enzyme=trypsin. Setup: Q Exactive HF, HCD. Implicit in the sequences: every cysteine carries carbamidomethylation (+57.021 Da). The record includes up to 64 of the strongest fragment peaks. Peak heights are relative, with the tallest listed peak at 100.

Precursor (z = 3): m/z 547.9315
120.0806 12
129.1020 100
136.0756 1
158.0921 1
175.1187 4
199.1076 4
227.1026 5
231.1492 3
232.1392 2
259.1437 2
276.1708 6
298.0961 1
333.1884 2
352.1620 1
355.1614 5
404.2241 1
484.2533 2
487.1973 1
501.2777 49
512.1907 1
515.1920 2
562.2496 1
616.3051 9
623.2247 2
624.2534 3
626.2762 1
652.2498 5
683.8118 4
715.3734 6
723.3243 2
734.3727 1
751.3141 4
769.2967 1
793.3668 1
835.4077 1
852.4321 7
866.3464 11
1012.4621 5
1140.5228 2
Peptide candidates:
  FKPEQCHVDPATGR	99%
Mods: only the fixed ones | Elemental formula: C70H108N22O22S | Monoisotopic mass: 1640.7729 Da | Explained intensity: 54% | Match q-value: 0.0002 | Order not shown by the fragments: F1-K2, P3-E4
Fragment annotation: 175.1187 [y1]; 232.1392 [y2]; 333.1884 [y3]; 404.2241 [y4]; 501.2777 [y5]; 616.3051 [y6]; 715.3734 [y7]; 852.4321 [y8]; 1012.4621 [y9]; 1140.5228 [y10]; 683.8118 [y12^2+]; 276.1708 [b2]; 158.0921 [y1-NH3]; 835.4077 [y8-NH3]; 626.2762 [y11-H2O^2+]; 259.1437 [b2-NH3]; 484.2533 [b4-H2O]; 562.2496 [b9-H2O^2+]; 199.1076 [int(PE-CO)]; 227.1026 [int(PE)]; 298.0961 [int(CH)]; 352.1620 [int(HVD)]; 355.1614 [int(PEQ)]; 512.1907 [int(CHVD)]; 515.1920 [int(PEQC)]; 652.2498 [int(PEQCH)]; 751.3141 [int(PEQCHV)]; 120.0806 [imm. F]